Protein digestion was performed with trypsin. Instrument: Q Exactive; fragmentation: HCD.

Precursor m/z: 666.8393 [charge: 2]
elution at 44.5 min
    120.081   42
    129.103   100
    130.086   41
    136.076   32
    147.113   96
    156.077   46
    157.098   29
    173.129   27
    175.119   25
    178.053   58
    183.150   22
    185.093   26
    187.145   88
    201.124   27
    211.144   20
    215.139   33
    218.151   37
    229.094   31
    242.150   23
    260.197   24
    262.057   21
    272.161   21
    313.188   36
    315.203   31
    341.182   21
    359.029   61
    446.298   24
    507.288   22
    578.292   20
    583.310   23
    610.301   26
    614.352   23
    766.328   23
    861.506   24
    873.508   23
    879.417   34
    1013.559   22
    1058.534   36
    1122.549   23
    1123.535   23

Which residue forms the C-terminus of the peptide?
It is lysine (K).

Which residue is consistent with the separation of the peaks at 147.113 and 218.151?
The distance between the peaks is 71.038, which fits the residue mass of alanine (A), 71.037.

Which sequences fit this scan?
1) IPSGVLC[Carbamidomethyl]M[Oxidation]GSPAK (prob. 0.99)

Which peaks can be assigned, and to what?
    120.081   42 ?
    129.103   100 y1-H2O
    130.086   41 y1-NH3
    136.076   32 ?
    147.113   96 y1
    156.077   46 ?
    157.098   29 ?
    173.129   27 ?
    175.119   25 ?
    178.053   58 ?
    183.150   22 a2
    185.093   26 ?
    187.145   88 ?
    201.124   27 y2-NH3
    211.144   20 b2
    215.139   33 ?
    218.151   37 y2
    229.094   31 ?
    242.150   23 ?
    260.197   24 ?
    262.057   21 ?
    272.161   21 ?
    313.188   36 ?
    315.203   31 y3
    341.182   21 internal PSGV
    359.029   61 ?
    446.298   24 ?
    507.288   22 ?
    578.292   20 ?
    583.310   23 ?
    610.301   26 y12++
    614.352   23 ?
    766.328   23 y7
    861.506   24 ?
    873.508   23 ?
    879.417   34 y8
    1013.559   22 ?
    1058.534   36 y11-CH4SO
    1122.549   23 y11
    1123.535   23 ?

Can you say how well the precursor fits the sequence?
Against the calculated m/z of 666.8361, the error is +4.7 ppm.